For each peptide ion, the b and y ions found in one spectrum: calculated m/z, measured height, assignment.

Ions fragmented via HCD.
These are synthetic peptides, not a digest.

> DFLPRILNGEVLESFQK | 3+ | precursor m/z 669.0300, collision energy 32
147.113/0.08 <y1>,
263.103/0.80 <b2>,
275.171/0.11 <y2>,
376.187/0.11 <b3>,
422.240/0.11 <y3>,
425.737/0.01 <y7(2+)>,
485.279/0.01 <b8(2+)>,
509.272/0.33 <y4>,
578.311/0.02 <b10(2+)>,
629.341/0.04 <b5>,
638.314/0.42 <y5>,
742.425/0.07 <b6>,
751.398/0.57 <y6>,
766.925/0.01 <y13(2+)>,
815.452/1.00 <y14(2+)>,
850.467/0.30 <y7>,
855.509/0.09 <b7>,
871.994/0.31 <y15(2+)>,
969.552/0.06 <b8>,
979.509/0.04 <y8>,
1026.573/0.06 <b9>,
1036.531/0.07 <y9>,
1150.574/0.03 <y10>,
1155.616/0.26 <b10>,
1254.684/0.06 <b11>

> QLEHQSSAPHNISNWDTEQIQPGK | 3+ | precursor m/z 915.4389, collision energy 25
204.134/0.03 <y2>,
242.150/0.04 <b2>,
301.187/1.00 <y3>,
429.246/0.11 <y4>,
558.265/0.06 <b10(2+)>,
615.286/0.27 <b11(2+)>,
636.310/0.04 <b5>,
671.829/0.29 <b12(2+)>,
715.345/0.13 <b13(2+)>,
772.366/0.14 <b14(2+)>,
865.406/0.12 <b15(2+)>,
881.411/0.12 <b8>,
883.926/0.05 <y15(2+)>,
900.479/0.06 <y8>,
922.919/0.06 <b16(2+)>,
932.453/0.25 <y16(2+)>,
973.443/0.10 <b17(2+)>,
1015.505/0.16 <y9>,
1037.964/0.05 <b18(2+)>,
1055.003/0.18 <y19(2+)>,
1101.994/0.12 <b19(2+)>,
1119.033/0.15 <y20(2+)>,
1158.536/0.22 <b20(2+)>,
1187.562/0.17 <y21(2+)>,
1201.585/0.12 <y10>,
1222.565/0.55 <b21(2+)>,
1252.083/0.11 <y22(2+)>,
1315.628/0.19 <y11>,
1402.660/0.25 <y12>,
1629.787/0.06 <y14>

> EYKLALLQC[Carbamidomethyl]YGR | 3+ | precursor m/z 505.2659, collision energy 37
175.119/0.17 <y1>,
232.140/0.23 <y2>,
278.121/0.04 <y4(2+)>,
342.150/0.01 <y5(2+)>,
395.204/0.43 <y3>,
421.208/0.03 <b3>,
534.292/0.08 <b4>,
555.234/1.00 <y4>,
605.329/0.14 <b5>,
683.293/0.67 <y5>,
718.413/0.17 <b6>,
796.377/0.16 <y6>,
831.497/0.02 <b7>,
909.461/0.02 <y7>,
980.498/0.03 <y8>,
1093.582/0.02 <y9>

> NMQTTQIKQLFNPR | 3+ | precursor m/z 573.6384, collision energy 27
175.119/0.02 <y1>,
246.091/0.14 <b2>,
267.145/0.01 <y4(2+)>,
272.172/0.06 <y2>,
323.687/0.01 <y5(2+)>,
374.149/0.06 <b3>,
386.215/0.06 <y3>,
387.716/0.01 <y6(2+)>,
451.764/0.08 <y7(2+)>,
475.197/0.01 <b4>,
508.306/0.04 <y8(2+)>,
533.283/0.18 <y4>,
537.274/0.01 <b9(2+)>,
572.335/0.05 <y9(2+)>,
622.859/0.19 <y10(2+)>,
646.367/0.12 <y5>,
673.383/0.66 <y11(2+)>,
704.303/0.02 <b6>,
724.372/0.01 <b12(2+)>,
737.412/1.00 <y12(2+)>,
774.426/0.15 <y6>,
802.932/0.08 <y13(2+)>,
817.387/0.01 <b7>,
902.521/0.08 <y7>,
1015.605/0.04 <y8>,
1073.541/0.01 <b9>,
1143.663/0.01 <y9>,
1244.711/0.01 <y10>

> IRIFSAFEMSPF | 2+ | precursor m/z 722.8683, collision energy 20
166.086/0.01 <y1>,
263.139/1.00 <y2>,
270.192/0.01 <b2>,
350.171/0.17 <y3>,
383.277/0.01 <b3>,
418.245/0.01 <b7(2+)>,
481.212/0.02 <y4>,
482.766/0.02 <b8(2+)>,
530.345/0.02 <b4>,
548.286/0.03 <b9(2+)>,
591.802/0.08 <b10(2+)>,
610.254/0.02 <y5>,
617.377/0.01 <b5>,
640.329/0.03 <b11(2+)>,
666.326/0.01 <y11(2+)>,
688.414/0.03 <b6>,
757.323/0.01 <y6>,
828.360/0.01 <y7>,
835.482/0.05 <b7>,
915.392/0.01 <y8>,
964.525/0.07 <b8>,
1062.460/0.01 <y9>,
1095.566/0.16 <b9>,
1175.544/0.01 <y10>,
1182.598/0.64 <b10>

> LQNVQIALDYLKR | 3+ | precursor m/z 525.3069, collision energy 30
175.119/0.14 <y1>,
242.150/0.61 <b2>,
290.184/0.07 <y4(2+)>,
303.214/0.07 <y2>,
347.698/0.05 <y5(2+)>,
356.193/0.14 <b3>,
404.240/0.11 <y6(2+)>,
416.298/0.10 <y3>,
439.758/0.19 <y7(2+)>,
455.261/0.20 <b4>,
496.300/0.16 <y8(2+)>,
560.330/0.33 <y9(2+)>,
579.361/0.31 <y4>,
583.320/0.16 <b5>,
609.864/0.25 <y10(2+)>,
666.885/1.00 <y11(2+)>,
694.388/0.46 <y5>,
696.404/0.08 <b6>,
730.915/0.28 <y12(2+)>,
767.441/0.02 <b7>,
807.472/0.50 <y6>,
878.509/0.88 <y7>,
880.525/0.02 <b8>,
991.594/0.48 <y8>,
1119.652/0.30 <y9>

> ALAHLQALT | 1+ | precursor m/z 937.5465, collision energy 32
185.128/0.04 <b2>,
256.166/0.02 <b3>,
393.224/1.00 <b4>,
432.245/0.04 <y4>,
506.309/0.77 <b5>,
545.329/0.02 <y5>,
634.367/0.74 <b6>,
682.388/0.16 <y6>,
705.404/0.85 <b7>,
753.425/0.04 <y7>,
818.488/0.40 <b8>